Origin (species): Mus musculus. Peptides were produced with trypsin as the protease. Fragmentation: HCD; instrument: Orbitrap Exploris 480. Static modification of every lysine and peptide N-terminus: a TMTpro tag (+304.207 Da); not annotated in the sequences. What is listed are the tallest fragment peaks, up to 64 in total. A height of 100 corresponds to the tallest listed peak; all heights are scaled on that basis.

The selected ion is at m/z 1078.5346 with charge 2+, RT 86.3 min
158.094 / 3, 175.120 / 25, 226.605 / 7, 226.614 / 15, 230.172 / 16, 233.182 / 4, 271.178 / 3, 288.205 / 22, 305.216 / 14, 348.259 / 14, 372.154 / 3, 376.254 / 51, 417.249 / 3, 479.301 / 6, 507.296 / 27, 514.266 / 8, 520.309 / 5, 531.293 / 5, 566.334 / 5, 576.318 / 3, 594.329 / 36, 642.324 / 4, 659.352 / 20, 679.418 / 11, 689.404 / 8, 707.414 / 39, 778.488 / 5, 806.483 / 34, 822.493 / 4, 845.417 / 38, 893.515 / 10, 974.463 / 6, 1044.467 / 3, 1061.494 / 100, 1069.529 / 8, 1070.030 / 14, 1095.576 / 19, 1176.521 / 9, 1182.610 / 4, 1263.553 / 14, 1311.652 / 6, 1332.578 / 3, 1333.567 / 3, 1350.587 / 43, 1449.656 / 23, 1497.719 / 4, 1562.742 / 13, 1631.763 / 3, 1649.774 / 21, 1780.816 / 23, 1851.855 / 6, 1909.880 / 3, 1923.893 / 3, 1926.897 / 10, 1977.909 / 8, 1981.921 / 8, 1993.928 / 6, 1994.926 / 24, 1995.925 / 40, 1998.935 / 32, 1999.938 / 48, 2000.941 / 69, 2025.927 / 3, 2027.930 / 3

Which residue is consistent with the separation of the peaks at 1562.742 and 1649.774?
Difference 87.032, in line with serine (S) (residue mass 87.032).

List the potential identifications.
AMSLVSSDSEGEQNELR, probability 0.99

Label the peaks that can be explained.
y1+ at 175.12 | y2+ at 288.21 | y3+ at 417.25 | y4+ at 531.29 | y5+ at 659.35 | y7+ at 845.42 | y8+ at 974.46 | y9+ at 1061.49 | y10+ at 1176.52 | y11+ at 1263.55 | y12+ at 1350.59 | y13+ at 1449.66 | y14+ at 1562.74 | y15+ at 1649.77 | y16+ at 1780.82 | b1+ at 376.25 | b2+ at 507.30 | b3+ at 594.33 | b4+ at 707.41 | b5+ at 806.48 | b6+ at 893.52 | b8+ at 1095.58 | b9+ at 1182.61 | b10+ at 1311.65 | b12+ at 1497.72 | y1-NH3+ at 158.09 | y2-NH3+ at 271.18 | y4-NH3+ at 514.27 | y5-NH3+ at 642.32 | y9-NH3+ at 1044.47 | y12-H2O+ at 1332.58 | y12-NH3+ at 1333.57 | y15-H2O+ at 1631.76 | b3-H2O+ at 576.32 | b4-H2O+ at 689.40 | a1+ at 348.26 | a2+ at 479.30 | a3+ at 566.33 | a4+ at 679.42 | a5+ at 778.49 | parent-H2O++ at 1069.53 | parent-NH3++ at 1070.03 | internal EQN at 372.15 | intact tag at 305.22

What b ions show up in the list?
b1, b2, b3, b4, b5, b6, b8, b9, b10 and b12.